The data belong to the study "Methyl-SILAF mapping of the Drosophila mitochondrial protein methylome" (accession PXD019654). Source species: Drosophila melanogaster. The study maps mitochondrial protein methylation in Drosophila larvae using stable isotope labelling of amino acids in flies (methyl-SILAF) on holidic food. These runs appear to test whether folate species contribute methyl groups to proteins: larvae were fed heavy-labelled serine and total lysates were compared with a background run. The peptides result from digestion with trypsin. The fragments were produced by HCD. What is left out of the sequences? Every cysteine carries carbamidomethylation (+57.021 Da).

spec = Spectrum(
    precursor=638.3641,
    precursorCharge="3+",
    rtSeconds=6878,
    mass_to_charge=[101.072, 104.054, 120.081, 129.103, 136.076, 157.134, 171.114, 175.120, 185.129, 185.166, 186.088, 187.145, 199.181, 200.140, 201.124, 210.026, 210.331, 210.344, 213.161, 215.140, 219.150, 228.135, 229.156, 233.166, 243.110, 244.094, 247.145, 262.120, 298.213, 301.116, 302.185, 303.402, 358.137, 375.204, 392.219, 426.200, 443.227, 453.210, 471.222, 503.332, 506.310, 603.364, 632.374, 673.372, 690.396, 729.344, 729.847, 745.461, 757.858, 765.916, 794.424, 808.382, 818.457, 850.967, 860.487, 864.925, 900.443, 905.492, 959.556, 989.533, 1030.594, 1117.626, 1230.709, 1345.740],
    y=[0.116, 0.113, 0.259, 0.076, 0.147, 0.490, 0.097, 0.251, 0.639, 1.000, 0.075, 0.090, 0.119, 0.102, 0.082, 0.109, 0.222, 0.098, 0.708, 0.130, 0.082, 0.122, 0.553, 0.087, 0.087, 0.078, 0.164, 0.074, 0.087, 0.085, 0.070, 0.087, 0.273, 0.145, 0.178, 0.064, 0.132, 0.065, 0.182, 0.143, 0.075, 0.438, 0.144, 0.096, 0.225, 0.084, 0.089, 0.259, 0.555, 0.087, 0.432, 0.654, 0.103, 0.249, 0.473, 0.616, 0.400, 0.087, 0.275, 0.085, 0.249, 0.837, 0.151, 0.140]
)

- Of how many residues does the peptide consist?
  18 amino acid residues.

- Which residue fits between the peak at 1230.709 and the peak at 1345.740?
  Delta = 115.031; match: aspartate (D) (residue mass 115.027).

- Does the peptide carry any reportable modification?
  No modifications to list.

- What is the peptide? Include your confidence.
  VLIGGQDISAVDLESLRK (prob. 99%)

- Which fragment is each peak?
  503.332  y4
632.374  y5
745.461  y6
860.487  y7
959.556  y8
1030.594  y9
1117.626  y10
1230.709  y11
1345.740  y12
673.372  y12^2+
765.916  y14^2+
794.424  y15^2+
850.967  y16^2+
213.161  b2
129.103  y1-H2O
200.140  y3-NH3^2+
185.166  a2
228.135  int(IGG)
243.110  int(GGQ)
301.116  int(GQD)
358.137  int(GGQD)
101.072  imm(Q)

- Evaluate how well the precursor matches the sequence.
  The theoretical value, m/z 638.3616, yields a relative error of +3.9 ppm.

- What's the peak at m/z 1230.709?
  The ion observed at m/z 1230.709 is y11. It represents the last 11 residues (ISAVDLESLRK), charge 1+.

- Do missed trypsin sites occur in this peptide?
  Missed cleavage count: 1; located after R17.

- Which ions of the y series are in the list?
  y4, y5, y6, y7, y8, y9, y10, y11, y12, y14, y15 and y16.